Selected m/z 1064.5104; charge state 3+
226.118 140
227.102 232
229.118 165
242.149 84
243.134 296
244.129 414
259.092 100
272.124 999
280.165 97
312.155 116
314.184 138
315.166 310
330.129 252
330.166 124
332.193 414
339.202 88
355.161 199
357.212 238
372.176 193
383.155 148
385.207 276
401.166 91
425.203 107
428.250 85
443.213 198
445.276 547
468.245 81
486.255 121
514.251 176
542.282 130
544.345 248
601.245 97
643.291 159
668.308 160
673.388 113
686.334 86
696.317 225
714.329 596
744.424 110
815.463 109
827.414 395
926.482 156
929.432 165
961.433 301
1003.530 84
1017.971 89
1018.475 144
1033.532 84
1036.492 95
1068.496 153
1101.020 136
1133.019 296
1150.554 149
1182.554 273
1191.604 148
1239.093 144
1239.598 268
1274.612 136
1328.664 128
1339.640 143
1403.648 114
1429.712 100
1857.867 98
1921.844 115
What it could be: {"N(+0.98)GVIEEALVETIGC(+57.02)SGMTHSAAM(+15.99)AAEVLQGK picked at isotope +1": "90%"}
Molecular formula: C132H220N36O49S3
Bond coverage: 20 of 30
Protein match: NIF system FeS cluster assembly NifU N-terminal domain-containing protein (RIL182_01791, C7GFG2)
Protein positions: 64-94
Organism: Roseburia intestinalis
Neutral mass: 3190.509 Da (M+1 peak)
Ions assigned:
- 229.118: internal VE
- 242.149: internal LQ
- 243.134: internal IE
- 244.129: a(3)
- 259.092: internal EE
- 272.124: b(3)
- 312.155: internal VET-H2O
- 314.184: y(3)-H2O
- 315.166: y(3)-NH3
- 330.129: internal EEA
- 330.166: internal VET
- 332.193: y(3)
- 357.212: a(4)
- 372.176: internal IEE
- 385.207: b(4)
- 428.250: y(4)-NH3
- 443.213: internal IEEA
- 445.276: y(4)
- 486.255: a(5)
- 514.251: b(5)
- 544.345: y(5)
- 643.291: b(6)
- 673.388: y(6)
- 686.334: a(7)
- 696.317: b(7)-H2O
- 714.329: b(7)
- 744.424: y(7)
- 815.463: y(8)
- 827.414: b(8)
- 926.482: b(9)
- 929.432: y(19)-CH4SO^2
- 961.433: y(19)^2
- 1017.971: y(20)^2
- 1018.475: y(20)^2 isotope
- 1033.532: y(10)
- 1036.492: y(21)-CH4SO^2
- 1068.496: y(21)^2
- 1101.020: y(22)-CH4SO^2
- 1133.019: y(22)^2
- 1150.554: y(23)-CH4SO^2
- 1182.554: y(23)^2
- 1191.604: y(12)
- 1239.093: y(24)^2
- 1239.598: y(24)^2 isotope
- 1274.612: y(25)^2
- 1328.664: y(13)
- 1403.648: y(27)^2
- 1429.712: y(14)
- 1857.867: y(19)-CH4SO
- 1921.844: y(19)

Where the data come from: Species: Roseburia intestinalis L1-82. Recorded for this sample: strain: L1-82; genome: PRJNA30005; medium: YCFA with 0.5% glucose; time: mid-exponential phase. Cleaved with trypsin. Mass spectrometer: Q Exactive. Fragmentation method: HCD.